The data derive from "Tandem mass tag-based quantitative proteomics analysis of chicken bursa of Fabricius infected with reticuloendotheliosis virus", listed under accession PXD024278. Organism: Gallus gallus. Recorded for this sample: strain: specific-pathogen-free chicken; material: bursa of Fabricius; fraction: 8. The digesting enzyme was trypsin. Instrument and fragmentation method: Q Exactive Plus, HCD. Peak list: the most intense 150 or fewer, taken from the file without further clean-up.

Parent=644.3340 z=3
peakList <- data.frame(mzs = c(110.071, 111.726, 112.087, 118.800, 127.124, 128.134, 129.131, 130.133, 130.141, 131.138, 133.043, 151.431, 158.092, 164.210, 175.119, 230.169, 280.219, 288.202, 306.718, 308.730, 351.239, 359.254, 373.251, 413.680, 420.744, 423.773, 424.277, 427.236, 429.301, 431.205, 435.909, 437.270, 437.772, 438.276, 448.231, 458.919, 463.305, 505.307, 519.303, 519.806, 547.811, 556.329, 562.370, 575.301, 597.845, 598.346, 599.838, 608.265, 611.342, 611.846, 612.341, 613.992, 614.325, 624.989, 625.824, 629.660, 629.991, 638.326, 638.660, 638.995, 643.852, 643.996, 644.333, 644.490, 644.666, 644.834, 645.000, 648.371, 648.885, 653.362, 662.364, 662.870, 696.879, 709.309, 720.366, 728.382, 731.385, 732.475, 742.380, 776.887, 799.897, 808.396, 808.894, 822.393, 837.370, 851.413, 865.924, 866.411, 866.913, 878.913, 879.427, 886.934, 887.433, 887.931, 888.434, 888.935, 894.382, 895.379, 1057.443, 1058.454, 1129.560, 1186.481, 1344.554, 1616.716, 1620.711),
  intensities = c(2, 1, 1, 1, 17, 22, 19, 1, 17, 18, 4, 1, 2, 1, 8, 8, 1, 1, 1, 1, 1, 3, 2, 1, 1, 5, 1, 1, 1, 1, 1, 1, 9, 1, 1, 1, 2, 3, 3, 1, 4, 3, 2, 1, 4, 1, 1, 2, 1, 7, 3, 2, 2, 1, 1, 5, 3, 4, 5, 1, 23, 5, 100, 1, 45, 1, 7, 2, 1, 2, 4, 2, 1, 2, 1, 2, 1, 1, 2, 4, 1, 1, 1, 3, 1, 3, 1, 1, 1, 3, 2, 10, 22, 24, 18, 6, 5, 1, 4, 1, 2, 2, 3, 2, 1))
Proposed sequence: [+229.1629]-K[+229.1629]GTEYGQTC[+57.0215]C[+57.0215]LR - firm, 99%
Chemical formula: C75[13C]8H137N21[15N]2O25S2
Calculated monoisotopic mass: 1929.9806 Da
Intensity explained: 63%
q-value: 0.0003
Neutral mass: 1929.980 Da
Residues whose order the peaks leave open: G2-T3
Annotated peaks: 112.087 R-NH3 immonium | 127.124 reporter | 128.134 reporter | 129.131 reporter | 130.133 reporter | 130.141 reporter | 131.138 reporter | 133.043 C(cam) immonium | 158.092 y1-NH3 | 175.119 y1 | 230.169 tag ion | 288.202 y2 | 373.251 b3^2 | 431.205 y3-NH3 | 437.772 b4^2 | 438.276 b4^2 isotope | 448.231 y3 | 519.303 b5^2 | 519.806 b5^2 isotope | 547.811 b6^2 | 608.265 y4 | 611.846 b7^2 | 638.326 precursor-H2O^3 | 638.660 precursor-NH3^3 | 638.995 precursor-NH3^3 isotope | 644.333 precursor^3 | 644.666 precursor^3 isotope | 645.000 precursor^3 2nd isotope | 653.362 b8-H2O^2 | 662.364 b8^2 | 662.870 b8^2 isotope | 709.309 y5 | 742.380 b9^2 | 822.393 b10^2 | 837.370 y6 | 894.382 y7 | 895.379 y7 isotope | 1057.443 y8 | 1058.454 y8 isotope | 1186.481 y9 | 1344.554 y11